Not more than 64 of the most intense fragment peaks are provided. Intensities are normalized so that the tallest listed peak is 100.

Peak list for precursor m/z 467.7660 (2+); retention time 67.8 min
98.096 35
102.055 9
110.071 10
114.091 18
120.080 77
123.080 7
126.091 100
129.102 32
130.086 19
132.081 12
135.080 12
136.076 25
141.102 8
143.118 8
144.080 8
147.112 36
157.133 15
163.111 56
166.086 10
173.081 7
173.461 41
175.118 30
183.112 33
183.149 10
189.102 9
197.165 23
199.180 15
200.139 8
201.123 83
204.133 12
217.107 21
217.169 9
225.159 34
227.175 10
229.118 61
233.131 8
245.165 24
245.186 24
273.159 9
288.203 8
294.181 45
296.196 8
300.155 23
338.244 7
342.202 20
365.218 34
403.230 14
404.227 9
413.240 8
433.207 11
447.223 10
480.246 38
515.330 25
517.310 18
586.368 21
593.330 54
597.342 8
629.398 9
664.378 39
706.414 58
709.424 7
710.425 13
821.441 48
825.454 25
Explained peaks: immonium F 120.080, y1-H2O 129.102, y1-NH3 130.086, y1 147.112, a2 201.123, b2 229.118, y2 294.181, internal LDA 300.155, b3 342.202, y3 365.218, internal ILDA 413.240, internal LDAF 447.223, y4 480.246, y5 593.330, y6 706.414, y7 821.441
What it could be:
1) LDILDAFK [high, 99%]
Modified residues: none; Molecular formula: C44H71N9O13; Mass error: +0.3 ppm; Explained intensity: 42%; Bonds covered: 7 of 7; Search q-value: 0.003; Neutral mass: 933.517 Da

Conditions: Protein digestion was performed with trypsin. For these measurements the instrument was Orbitrap Fusion and fragmentation was done by HCD.